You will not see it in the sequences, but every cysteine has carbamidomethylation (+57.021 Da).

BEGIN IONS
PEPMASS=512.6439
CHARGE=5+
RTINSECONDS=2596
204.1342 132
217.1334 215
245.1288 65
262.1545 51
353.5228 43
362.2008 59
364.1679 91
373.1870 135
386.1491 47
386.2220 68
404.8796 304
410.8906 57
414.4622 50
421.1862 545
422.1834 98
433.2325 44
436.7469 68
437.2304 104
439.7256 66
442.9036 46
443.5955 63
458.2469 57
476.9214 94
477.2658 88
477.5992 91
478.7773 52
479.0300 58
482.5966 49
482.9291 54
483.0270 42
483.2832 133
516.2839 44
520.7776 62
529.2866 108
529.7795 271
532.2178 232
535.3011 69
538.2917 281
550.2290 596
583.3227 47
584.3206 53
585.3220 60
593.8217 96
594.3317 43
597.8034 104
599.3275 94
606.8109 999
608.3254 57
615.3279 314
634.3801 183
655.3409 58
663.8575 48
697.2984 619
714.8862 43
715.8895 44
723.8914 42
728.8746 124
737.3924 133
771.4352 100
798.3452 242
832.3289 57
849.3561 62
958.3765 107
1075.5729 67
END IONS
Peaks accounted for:
204.1342 → y2+ +GK
364.1679 → y3+ +C
421.1862 → y4+ +G
550.2290 → y5+ +E
697.2984 → y6+ +F
798.3452 → y7+ +T
958.3765 → y8+ +C
634.3801 → b5+
771.4352 → b6+ +H
386.2220 → b6++
436.7469 → b7++ +T
529.7795 → b9++ +GE
353.5228 → b9+++
615.3279 → b10++ +K[+43.0058]
663.8575 → b11++ +P
442.9036 → b11+++
737.3924 → b12++ +F
532.2178 → y5-H2O+
520.7776 → b9-H2O++
606.8109 → b10-NH3++
655.3409 → b11-NH3++
728.8746 → b12-NH3++
217.1334 → int PF-CO
245.1288 → int PF
373.1870 → int PFQ
Candidate sequences:
* RHQLVHTGEK[+43.0058]PFQCTFEGCGK, probability 0.99
Modifications: carbamylation on K10 | Elemental formula: C109H167N35O33S2 | Mass error: -3.0 ppm | Matched intensity: 64% | Bond coverage: 14 of 20 | Observed mass: 2558.183 Da

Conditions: Species sampled: Homo sapiens. The sample: strain: U2OS; extract: His10-SUMO-2 conjugate purification (denaturing). The digest was prepared with trypsin. Fragmentation: HCD.